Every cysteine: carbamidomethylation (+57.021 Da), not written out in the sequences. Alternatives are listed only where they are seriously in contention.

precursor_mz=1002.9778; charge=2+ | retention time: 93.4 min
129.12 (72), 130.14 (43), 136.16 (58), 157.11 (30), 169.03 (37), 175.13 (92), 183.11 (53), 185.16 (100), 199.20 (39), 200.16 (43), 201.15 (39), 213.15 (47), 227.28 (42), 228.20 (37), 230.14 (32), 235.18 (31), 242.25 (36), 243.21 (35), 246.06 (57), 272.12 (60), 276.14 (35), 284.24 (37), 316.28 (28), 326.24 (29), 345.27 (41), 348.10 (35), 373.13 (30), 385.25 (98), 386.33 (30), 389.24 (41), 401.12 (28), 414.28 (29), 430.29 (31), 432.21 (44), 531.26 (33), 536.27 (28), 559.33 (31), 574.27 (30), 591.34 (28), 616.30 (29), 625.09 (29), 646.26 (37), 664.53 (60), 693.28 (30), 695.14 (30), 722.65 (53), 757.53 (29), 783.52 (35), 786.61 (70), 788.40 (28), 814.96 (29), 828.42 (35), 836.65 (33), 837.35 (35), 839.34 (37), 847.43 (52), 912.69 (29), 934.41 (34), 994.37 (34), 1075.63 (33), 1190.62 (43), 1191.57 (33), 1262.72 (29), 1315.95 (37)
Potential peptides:
1) MNSTPFHDLDAYLDLPR, probability 99%
Formula: C89H133N23O28S
Protein: Peptidase S9, prolyl oligopeptidase (MSMEG_4633, A0R158)
Taxon: Mycolicibacterium smegmatis
Neutral mass: 2003.941 Da
Peak identities:
ion	m/z
Imm-Y	136.16
y(1)-H2O	157.11
y(1)	175.13
b(2)	246.06
y(2)	272.12
y(3)	385.25
y(3) M+1	386.33
b(5)	531.26
y(11)^2	664.53
y(13)^2	786.61
y(7)	847.43
y(9)	1075.63
y(10)	1190.62
y(10) M+1	1191.57

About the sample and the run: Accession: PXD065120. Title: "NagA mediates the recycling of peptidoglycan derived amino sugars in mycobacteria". Species: Mycolicibacterium smegmatis. Protein cleavage by trypsin. The peptides were measured on Orbitrap Fusion. Fragment masses are of low resolution, good to about 0.5 m/z.